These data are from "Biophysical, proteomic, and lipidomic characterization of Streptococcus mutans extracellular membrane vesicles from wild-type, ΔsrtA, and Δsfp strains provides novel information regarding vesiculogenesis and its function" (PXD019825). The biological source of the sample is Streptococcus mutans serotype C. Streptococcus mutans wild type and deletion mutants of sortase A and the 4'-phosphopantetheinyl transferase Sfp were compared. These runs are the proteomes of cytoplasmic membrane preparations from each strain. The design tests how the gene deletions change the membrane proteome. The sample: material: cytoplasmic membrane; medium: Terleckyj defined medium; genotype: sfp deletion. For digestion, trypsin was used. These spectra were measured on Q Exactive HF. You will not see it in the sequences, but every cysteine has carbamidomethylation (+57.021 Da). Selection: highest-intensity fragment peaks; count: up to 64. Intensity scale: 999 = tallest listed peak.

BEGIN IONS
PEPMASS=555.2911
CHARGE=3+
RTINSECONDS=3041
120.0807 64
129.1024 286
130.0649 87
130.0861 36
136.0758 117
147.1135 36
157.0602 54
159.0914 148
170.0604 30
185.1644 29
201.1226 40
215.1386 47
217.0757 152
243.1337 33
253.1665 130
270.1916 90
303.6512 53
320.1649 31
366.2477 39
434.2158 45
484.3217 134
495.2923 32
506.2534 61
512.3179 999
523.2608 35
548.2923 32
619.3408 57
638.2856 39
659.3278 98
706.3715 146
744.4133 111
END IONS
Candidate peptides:
1) YRNPQLWSLASNSK, probability 90%
Modified residues: none
Formula: C74H114N22O22
Calculated mass: 1662.8478 Da
Precursor error: +2.2 ppm
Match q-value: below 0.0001
Source protein: Transmembrane protein (SMU_2064c, Q8DRZ1)
Organism: Streptococcus mutans
Order taken from the database: Y1-N3, P4-Q5, L6-W7, A10-S13
Annotation:
mz,ion
129.1024,y1-H2O
159.0914,imm(W)
706.3715,y7
136.0758,imm(Y)
659.3278,b5
506.2534,y5
619.3408,y6
434.2158,b3
147.1135,y1
130.0861,y1-NH3
523.2608,b8 2+